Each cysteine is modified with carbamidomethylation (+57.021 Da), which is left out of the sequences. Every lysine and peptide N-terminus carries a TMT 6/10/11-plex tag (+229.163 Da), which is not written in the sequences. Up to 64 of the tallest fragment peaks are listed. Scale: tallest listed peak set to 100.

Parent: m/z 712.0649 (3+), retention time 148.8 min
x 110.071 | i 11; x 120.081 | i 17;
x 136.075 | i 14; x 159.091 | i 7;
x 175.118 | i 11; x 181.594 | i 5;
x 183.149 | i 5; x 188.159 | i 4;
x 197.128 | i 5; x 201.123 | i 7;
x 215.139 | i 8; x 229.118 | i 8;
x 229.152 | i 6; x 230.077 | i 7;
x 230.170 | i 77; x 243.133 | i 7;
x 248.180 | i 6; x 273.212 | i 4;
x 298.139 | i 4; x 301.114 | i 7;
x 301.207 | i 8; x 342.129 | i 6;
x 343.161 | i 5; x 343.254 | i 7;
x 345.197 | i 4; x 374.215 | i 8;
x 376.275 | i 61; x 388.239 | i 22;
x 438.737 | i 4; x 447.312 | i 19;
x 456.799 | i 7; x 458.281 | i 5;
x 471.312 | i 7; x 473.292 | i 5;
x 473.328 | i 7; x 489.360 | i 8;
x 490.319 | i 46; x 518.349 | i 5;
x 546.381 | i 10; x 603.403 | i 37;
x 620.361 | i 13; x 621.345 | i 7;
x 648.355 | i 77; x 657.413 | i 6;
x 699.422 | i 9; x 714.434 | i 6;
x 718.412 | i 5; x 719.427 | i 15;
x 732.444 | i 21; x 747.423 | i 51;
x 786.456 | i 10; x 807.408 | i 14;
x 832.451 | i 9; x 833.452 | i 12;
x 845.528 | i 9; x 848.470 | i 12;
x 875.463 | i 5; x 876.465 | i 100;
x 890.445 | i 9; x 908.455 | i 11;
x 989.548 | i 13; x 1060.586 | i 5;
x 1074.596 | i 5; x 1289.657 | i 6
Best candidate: ASPYVELANDLEINK - very high
Formula: C90[13C]8H158N20[15N]2O30 | Theoretical neutral mass: 2133.1723 Da | Matched intensity: 71% | Cleavages seen: 12 of 14 | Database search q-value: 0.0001 | Precursor neutral mass: 2133.173 Da | Order not shown by the fragments: P3-Y4, N9-D10
Labelled peaks:
376.275  y1
490.319  y2
603.403  y3
732.444  y4
845.528  y5
1074.596  y7
301.207  b1
388.239  b2
648.355  b4
747.423  b5
876.465  b6
989.548  b7
1060.586  b8
1289.657  b10
473.292  y2-NH3
714.434  y4-H2O
621.345  y9-NH3²⁺
273.212  a1
620.361  a4
719.427  a5
848.470  a6
201.123  internal VE-CO
215.139  internal EL-CO
229.118  internal VE
230.077  internal ND
243.133  internal EL
301.114  internal AND
343.161  internal NDL
136.075  imm(Y)
230.170  intact tag

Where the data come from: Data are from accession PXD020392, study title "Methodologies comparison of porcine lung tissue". The biological material was derived from Sus scrofa domesticus. The sample: material: lung tissue; tmt mix: control and hydrogen sulfide inhalation lung samples; fraction: fraction 4. The peptides come from proteins digested with trypsin. Instrument: Orbitrap Fusion Lumos, HCD.